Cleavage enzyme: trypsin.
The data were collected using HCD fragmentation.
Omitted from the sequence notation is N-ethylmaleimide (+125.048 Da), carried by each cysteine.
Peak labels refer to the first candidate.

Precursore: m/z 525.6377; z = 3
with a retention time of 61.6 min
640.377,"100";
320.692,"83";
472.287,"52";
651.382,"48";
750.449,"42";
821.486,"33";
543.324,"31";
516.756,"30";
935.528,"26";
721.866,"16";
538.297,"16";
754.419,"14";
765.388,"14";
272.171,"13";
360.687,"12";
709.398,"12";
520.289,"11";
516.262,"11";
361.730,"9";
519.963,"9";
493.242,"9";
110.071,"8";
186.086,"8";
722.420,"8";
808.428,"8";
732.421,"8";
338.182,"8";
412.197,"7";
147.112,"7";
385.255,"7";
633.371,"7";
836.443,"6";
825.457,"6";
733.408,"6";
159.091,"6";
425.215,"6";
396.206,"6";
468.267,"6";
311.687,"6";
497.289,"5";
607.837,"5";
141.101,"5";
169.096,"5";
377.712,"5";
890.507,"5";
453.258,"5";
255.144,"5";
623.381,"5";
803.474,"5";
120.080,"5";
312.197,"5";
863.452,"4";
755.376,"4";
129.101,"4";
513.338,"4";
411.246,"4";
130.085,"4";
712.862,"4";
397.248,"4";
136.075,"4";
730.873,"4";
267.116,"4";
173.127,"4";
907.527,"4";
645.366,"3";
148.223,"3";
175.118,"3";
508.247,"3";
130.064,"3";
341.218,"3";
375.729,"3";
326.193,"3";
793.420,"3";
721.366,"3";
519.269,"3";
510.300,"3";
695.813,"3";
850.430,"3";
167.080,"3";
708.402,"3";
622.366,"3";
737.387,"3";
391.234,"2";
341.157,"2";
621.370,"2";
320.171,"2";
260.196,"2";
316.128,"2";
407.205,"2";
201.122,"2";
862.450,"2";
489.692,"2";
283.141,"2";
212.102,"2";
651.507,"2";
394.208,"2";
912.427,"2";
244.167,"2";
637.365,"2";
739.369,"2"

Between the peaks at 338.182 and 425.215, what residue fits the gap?
The gap equals 87.033 and corresponds to serine (S), which has a residue mass of 87.032.

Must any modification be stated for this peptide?
None to report.

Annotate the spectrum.
y1 +R at 175.118 | y2 +P at 272.171 | y3 +L at 385.255 | y4 +S at 472.287 | y5 +A at 543.324 | y6 +P at 640.377 | y6^2 at 320.692 | y7 +N at 754.419 | y7^2 at 377.712 | y8 +A at 825.457 | b2 +SL at 201.122 | b3 +H at 338.182 | b4 +S at 425.215 | b5 +L at 538.297 | b6 +L at 651.382 | b6^2 at 326.193 | b7 +V at 750.449 | b7^2 at 375.729 | b8 +A at 821.486 | b8^2 at 411.246 | b9 +N at 935.528 | b9^2 at 468.267 | y2-NH3 at 255.144 | y6-H2O at 622.366 | y6-H2O^2 at 311.687 | y7-NH3 at 737.387 | y8-NH3 at 808.428 | y10-H2O^2 at 510.300 | b3-H2O at 320.171 | b4-H2O at 407.205 | b5-H2O at 520.289 | b6-H2O at 633.371 | b8-H2O at 803.474 | a2 at 173.127 | precursor-NH3^3 at 519.963 | internal PA-CO at 141.101 | internal PA at 169.096 | internal AN at 186.086 | internal NP at 212.102 | internal ANP at 283.141 | immonium H at 110.071

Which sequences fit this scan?
SLHSLLVANPASLPR, near certain